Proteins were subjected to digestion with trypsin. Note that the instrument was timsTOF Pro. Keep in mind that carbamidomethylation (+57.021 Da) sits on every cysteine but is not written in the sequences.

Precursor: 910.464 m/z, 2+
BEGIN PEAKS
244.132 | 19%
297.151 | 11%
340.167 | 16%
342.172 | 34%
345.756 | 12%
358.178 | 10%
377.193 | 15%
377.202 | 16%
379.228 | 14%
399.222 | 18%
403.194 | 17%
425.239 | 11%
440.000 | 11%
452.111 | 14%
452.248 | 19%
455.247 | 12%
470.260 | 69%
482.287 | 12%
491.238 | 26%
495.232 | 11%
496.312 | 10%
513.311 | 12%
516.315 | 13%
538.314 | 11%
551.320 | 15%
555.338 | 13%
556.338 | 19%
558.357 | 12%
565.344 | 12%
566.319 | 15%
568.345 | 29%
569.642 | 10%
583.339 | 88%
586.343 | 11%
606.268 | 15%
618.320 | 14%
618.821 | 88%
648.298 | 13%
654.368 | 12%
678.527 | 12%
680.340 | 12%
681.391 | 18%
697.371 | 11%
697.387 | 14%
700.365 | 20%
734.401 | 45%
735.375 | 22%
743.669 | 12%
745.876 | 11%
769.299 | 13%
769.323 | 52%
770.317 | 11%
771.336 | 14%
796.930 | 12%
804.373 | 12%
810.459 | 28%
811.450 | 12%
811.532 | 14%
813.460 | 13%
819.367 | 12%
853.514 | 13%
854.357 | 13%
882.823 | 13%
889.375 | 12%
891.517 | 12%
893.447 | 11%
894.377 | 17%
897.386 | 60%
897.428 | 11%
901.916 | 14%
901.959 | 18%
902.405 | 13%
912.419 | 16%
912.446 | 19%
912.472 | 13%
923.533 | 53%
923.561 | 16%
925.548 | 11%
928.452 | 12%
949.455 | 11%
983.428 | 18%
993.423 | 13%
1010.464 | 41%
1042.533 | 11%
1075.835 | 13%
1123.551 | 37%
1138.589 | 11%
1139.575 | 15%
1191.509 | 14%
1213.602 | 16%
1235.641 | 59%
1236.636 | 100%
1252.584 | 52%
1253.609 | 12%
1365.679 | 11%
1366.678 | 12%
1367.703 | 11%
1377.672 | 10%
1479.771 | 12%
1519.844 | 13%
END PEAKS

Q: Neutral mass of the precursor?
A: Neutral mass = 2 × (m/z − 1.00728) = 1818.913 Da.

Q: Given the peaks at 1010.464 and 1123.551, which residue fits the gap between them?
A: The residue mass of leucine or isoleucine (L/I) is 113.084, which matches the gap of 113.087.

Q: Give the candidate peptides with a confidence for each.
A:
1) NNILLELIQYDNTEK	firm, 99%

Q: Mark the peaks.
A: 342.172 (b3), 377.202 (y3), 491.238 (y4), 551.320 (b5-NH3), 568.345 (b5), 606.268 (y5), 697.387 (b6), 769.323 (y6), 810.459 (b7), 897.386 (y7), 901.959 (precursor-NH3^2+), 923.561 (b8), 993.423 (y8-NH3), 1010.464 (y8), 1123.551 (y9), 1252.584 (y10), 1365.679 (y11), 1366.678 (y11 iso1)

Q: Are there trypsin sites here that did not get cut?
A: None present.